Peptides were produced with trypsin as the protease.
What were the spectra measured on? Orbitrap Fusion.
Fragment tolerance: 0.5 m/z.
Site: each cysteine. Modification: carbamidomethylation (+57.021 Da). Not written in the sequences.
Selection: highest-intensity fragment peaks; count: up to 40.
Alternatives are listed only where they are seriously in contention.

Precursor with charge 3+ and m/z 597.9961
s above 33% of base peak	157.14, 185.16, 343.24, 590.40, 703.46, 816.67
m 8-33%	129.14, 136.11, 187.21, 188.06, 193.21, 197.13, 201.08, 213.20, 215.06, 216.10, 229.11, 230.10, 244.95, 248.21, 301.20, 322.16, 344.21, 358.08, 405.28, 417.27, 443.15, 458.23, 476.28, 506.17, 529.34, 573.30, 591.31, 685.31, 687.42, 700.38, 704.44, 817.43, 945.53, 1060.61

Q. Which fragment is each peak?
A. 129.14 (y1-H2O); 136.11 (Imm-Y); 157.14 (a2); 185.16 (b2); 248.21 (y2); 343.24 (y3-H2O); 458.23 (y4-H2O); 476.28 (y4); 573.30 (y5-NH3); 590.40 (y5); 591.31 (y5 iso1); 703.46 (y6); 704.44 (y6 iso1); 816.67 (y7); 945.53 (y8); 1060.61 (y9)

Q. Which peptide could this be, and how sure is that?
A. LAIGYTLDEILNDITK
P(correct): 0.99
Other possibilities: none close

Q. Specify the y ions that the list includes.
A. y2, y4, y5, y6, y7, y8 and y9.

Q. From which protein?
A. Carbamoyl phosphate synthase large chain (carB, A0QWS5), residues 331 to 346.

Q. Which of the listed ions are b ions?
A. b2.